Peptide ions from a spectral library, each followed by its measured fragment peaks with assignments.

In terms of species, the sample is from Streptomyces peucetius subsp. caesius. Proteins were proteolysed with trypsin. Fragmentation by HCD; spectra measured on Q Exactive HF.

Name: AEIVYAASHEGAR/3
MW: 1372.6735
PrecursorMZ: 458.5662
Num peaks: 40
102.06 31 imm(E)
110.07 20 imm(H)
119.08 38
129.10 52
136.08 100 imm(Y)
155.08 29
173.09 64 a2
175.12 41 y1
185.16 36 internal IV-CO
187.11 13
195.08 15
201.09 60 b2
207.11 18 internal YA-CO
213.16 13 internal IV
225.52 15
225.55 15
230.11 53 internal AAS
235.11 23 internal YA
235.14 30 internal VY-CO
246.16 19 y2
263.14 16 internal VY
285.14 14 y5++
303.18 22 y3
328.66 17 y6++
345.18 33
364.18 20 y7++
399.70 24 y8++
416.26 13
432.22 24 y4
481.23 17 y9++
503.29 19
569.28 24 y5
574.33 48
656.31 29 y6
687.42 85
704.38 21
727.35 41 y7
761.42 20
798.38 48 y8
961.45 41 y9
How sure: 99%

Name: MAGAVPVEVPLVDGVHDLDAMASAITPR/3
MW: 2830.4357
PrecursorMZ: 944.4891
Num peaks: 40
197.13 33 internal VP
200.10 21 internal AGA
203.08 19 b2
211.14 10 internal PL
228.13 13 internal GAV
255.15 10 y2-NH3
257.13 12
260.11 77 b3
271.18 25
272.17 17 y2
299.17 39 internal AGAV
303.15 51 a4
310.21 12 internal VPL
326.17 100 internal PVE
331.14 98 b4
337.19 16
354.21 22
373.22 12 y3
385.19 14
397.25 22
402.22 42 a5
425.24 71 internal VPVE
430.21 23 b5
581.33 9 internal PLVDGV
644.37 9 y6
715.40 9
917.49 28 y9
989.51 57 y19++
1032.51 11 y10
1039.03 10
1145.60 16 y11
1146.59 9
1201.62 27 y23++
1202.61 15
1260.63 20 y12
1397.69 36 y13
1553.78 34 y15
1668.81 27 y16
1669.79 22
1978.02 42 y19
How sure: 99%

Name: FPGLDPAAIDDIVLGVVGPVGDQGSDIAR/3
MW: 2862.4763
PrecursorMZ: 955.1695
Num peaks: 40
211.14 7
213.16 9 internal IV
224.14 11
246.16 6 y2
254.15 6 internal VGP
270.18 16 internal VLG
294.18 20
298.14 6
301.51 7
344.14 9 internal IDD
359.24 25 y3
383.19 13
530.26 9 b5
557.78 16 y11++
597.29 6
599.31 6
613.31 21
618.32 13 y6
628.41 7
662.84 23
663.86 6
719.89 6
729.35 12 y7-NH3
746.38 35 y7
747.38 10
769.39 18 b8
861.41 9 y8
882.48 16 b9
918.43 45 y9
998.50 6
1017.48 7
1112.53 65 b11
1114.55 100 y11
1171.57 94 y12
1225.61 54 b12
1264.61 8
1265.61 13
1270.64 31 y13
1324.67 24 b13
1426.72 12 y15
How sure: 99%

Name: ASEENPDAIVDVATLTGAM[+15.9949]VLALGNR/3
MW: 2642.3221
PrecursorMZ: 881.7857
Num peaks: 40
185.16 16
187.14 17
213.09 18 internal PD
215.10 20 internal VD
224.53 17
244.09 17 internal EN
254.15 24
259.09 18 internal EE
270.11 26 b3-H2O
284.12 22 internal PDA
328.19 22 internal IVD
346.18 75 y3
373.13 15 internal EEN
397.21 19 internal PDAI
417.16 16 b4
459.27 56 y4
519.29 17
530.31 100 y5
531.21 36 b5
611.30 31 internal PDAIVD
643.39 75 y6
742.45 43 y7
781.40 25
864.43 21
889.48 26 y8
896.53 16 y9-CH4SO
903.47 42
904.47 43
927.41 33 b9
950.44 16
953.55 71 y10-CH4SO
1017.55 70 y10
1026.48 15 b10
1033.51 16
1054.59 61
1089.54 19
1090.53 34
1118.60 65 y11
1141.50 23 b11
1332.71 17
How sure: 99%